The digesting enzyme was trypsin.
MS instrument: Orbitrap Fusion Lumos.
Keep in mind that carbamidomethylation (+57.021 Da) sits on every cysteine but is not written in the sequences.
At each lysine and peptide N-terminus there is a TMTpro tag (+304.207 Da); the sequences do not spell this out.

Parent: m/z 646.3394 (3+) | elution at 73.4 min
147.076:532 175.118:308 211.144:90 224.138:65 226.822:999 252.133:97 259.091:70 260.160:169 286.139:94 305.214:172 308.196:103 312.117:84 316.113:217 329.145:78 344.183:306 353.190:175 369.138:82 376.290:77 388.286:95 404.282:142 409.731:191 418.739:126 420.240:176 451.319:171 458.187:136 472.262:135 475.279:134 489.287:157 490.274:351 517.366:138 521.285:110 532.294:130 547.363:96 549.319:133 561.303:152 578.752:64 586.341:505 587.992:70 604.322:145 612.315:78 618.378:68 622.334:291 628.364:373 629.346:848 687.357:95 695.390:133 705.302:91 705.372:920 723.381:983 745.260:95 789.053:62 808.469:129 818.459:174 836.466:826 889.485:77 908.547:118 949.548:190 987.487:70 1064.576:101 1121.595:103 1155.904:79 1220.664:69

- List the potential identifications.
  * DTTTIIDGVGEEAAIQ | 99%

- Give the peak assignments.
  147.076: y1; 260.160: y2; 286.139: internal-IDG; 305.214: intact tag; 316.113: internal-GEE; 329.145: internal-DGVG; 420.240: b1; 521.285: b2; 604.322: b3-H2O; 622.334: b3; 695.390: a4; 705.372: b4-H2O; 723.381: b4; 808.469: a5; 818.459: b5-H2O; 836.466: b5; 949.548: b6; 1064.576: b7; 1121.595: b8; 1220.664: b9

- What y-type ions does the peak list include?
  y1 and y2.

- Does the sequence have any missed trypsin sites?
  Zero missed sites.

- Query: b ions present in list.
  b1, b2, b3, b4, b5, b6, b7, b8 and b9.

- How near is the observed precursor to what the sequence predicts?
  The computed m/z is 646.3393; the error is therefore +0.1 ppm.